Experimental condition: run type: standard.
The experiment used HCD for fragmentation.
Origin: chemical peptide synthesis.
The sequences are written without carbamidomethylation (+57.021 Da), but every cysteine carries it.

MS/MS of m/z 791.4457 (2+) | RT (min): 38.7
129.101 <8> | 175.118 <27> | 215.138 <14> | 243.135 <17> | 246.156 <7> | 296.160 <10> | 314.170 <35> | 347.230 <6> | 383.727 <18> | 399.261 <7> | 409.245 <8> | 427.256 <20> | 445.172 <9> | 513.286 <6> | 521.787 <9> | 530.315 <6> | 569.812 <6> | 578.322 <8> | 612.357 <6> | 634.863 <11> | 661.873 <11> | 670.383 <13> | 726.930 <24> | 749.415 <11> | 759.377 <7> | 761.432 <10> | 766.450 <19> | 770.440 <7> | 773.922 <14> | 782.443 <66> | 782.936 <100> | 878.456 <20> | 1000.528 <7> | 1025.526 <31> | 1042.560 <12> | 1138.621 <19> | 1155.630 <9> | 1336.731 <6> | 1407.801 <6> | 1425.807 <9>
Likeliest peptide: ELALLFEHVQRAR [firm, 99%]
Mods: none
Cleavages seen: 9 of 12
Neutral mass: 1580.877 Da
Order not shown by the fragments: F6-E7, H8-V9, Q10-R11
Matched peaks: 175.118 is y1+, 215.138 is a2+, 243.135 is b2+, 246.156 is y2+, 296.160 is b3-H2O+, 314.170 is b3+, 383.727 is y6++, 399.261 is a4+, 409.245 is b4-H2O+, 427.256 is b4+, 513.286 is y4-NH3+, 521.787 is y8++, 530.315 is y4+, 569.812 is y9-NH3++, 578.322 is y9++, 612.357 is y5-NH3+, 634.863 is y10++, 661.873 is y11-NH3++, 670.383 is y11++, 726.930 is y12++, 749.415 is y6-NH3+, 766.450 is y6+, 782.443 is precursor-H2O++, 782.936 is precursor-NH3++, 878.456 is y7-NH3+, 1025.526 is y8-NH3+, 1042.560 is y8+, 1138.621 is y9-NH3+, 1155.630 is y9+, 1336.731 is b11+, 1407.801 is b12+